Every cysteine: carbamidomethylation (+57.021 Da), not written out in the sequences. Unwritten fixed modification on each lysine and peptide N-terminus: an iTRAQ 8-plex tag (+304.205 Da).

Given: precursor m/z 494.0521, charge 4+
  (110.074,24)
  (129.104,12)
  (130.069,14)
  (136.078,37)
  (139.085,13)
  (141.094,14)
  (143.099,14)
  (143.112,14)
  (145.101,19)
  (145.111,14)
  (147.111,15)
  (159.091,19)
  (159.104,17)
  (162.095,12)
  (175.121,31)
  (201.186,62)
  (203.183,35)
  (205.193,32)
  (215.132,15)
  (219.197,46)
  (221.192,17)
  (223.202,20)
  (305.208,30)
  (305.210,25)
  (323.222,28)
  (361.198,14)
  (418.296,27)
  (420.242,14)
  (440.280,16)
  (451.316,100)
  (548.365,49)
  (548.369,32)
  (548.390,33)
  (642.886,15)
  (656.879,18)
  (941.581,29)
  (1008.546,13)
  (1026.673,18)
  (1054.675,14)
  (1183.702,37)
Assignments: 305.210 (tag ion), 418.296 (b1), 451.316 (y1), 548.369 (y2), 656.879 (b9²⁺), 941.581 (b6), 1026.673 (a7), 1054.675 (b7), 1183.702 (b8)
Hits:
1. LNRVPGLEELPK 0.99
Modified residues: only the fixed ones
Error: -7.0 ppm
Matched intensity: 30%
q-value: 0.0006
Observed mass: 1972.179 Da
Order not shown by the fragments: N2-G6

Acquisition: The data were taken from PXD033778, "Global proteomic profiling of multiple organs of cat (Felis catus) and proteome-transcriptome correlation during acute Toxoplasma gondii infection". Species of origin: Felis catus. The protein sample was treated with trypsin for digestion. MS used: TripleTOF 5600.